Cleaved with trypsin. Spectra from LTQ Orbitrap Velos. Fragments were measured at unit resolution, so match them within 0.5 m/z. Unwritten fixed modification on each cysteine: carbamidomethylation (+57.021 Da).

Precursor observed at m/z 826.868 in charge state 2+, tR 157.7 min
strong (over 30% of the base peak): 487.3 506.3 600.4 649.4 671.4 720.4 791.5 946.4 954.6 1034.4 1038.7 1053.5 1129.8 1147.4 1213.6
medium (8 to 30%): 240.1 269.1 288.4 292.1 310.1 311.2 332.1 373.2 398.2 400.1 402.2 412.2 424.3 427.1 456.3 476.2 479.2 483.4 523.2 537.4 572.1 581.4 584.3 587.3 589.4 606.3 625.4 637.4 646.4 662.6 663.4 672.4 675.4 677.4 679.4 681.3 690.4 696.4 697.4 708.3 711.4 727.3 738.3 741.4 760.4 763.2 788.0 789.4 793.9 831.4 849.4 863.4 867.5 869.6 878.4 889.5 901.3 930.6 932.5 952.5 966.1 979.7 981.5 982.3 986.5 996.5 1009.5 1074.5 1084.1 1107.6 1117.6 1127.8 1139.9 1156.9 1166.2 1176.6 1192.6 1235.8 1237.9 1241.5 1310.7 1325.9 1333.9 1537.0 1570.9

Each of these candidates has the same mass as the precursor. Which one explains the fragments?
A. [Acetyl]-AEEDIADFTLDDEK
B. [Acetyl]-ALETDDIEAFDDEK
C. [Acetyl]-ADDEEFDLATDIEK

[Acetyl]-AEEDIADFTLDDEK, choice A. Totals of matched b and y ions: 11 for A, 7 for B and 1 for C.

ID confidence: 0.99
Labelled peaks: 506.3 is y4; 720.4 is y6; 867.5 is y7; 1053.5 is y9; 487.3 is b4; 600.4 is b5; 671.4 is b6; 1034.4 is b9; 1147.4 is b10; 373.2 is y3-H2O; 672.4 is b6 13C